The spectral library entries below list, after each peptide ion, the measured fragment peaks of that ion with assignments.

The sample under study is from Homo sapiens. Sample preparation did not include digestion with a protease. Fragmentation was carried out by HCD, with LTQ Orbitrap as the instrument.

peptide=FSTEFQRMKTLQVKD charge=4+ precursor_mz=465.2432
110.071 9
116.070 8
120.080 100 = Imm-F
129.102 45
134.044 3 = y1
136.075 8
143.081 6
159.091 3
161.092 6
162.091 6
171.076 5
185.091 3
187.143 3
189.086 5
203.102 7
207.112 12 = a2
228.170 5
231.097 5
233.127 4
235.106 2 = b2
235.118 4
245.112 4 = y2-NH3
261.122 3
262.139 11 = y2
273.005 4
300.118 4
308.806 3
316.795 2
317.793 3
318.791 22
333.017 4
334.807 3
335.805 5
336.801 17
344.014 3
351.027 4
360.028 6
361.024 11
361.207 4 = y3
362.025 23
363.788 3
389.742 3
389.992 3
392.091 2
410.101 4
418.750 3
431.996 3
432.085 25
448.119 4
454.265 2
454.760 3
455.757 4
460.264 3
460.513 3
482.753 6
540.320 4
575.324 3
691.370 2
697.383 10 = y11++
703.397 3 = y6
761.904 8 = y12++
787.458 6
1033.562 3
1162.601 3
Confidence in the match: 0.99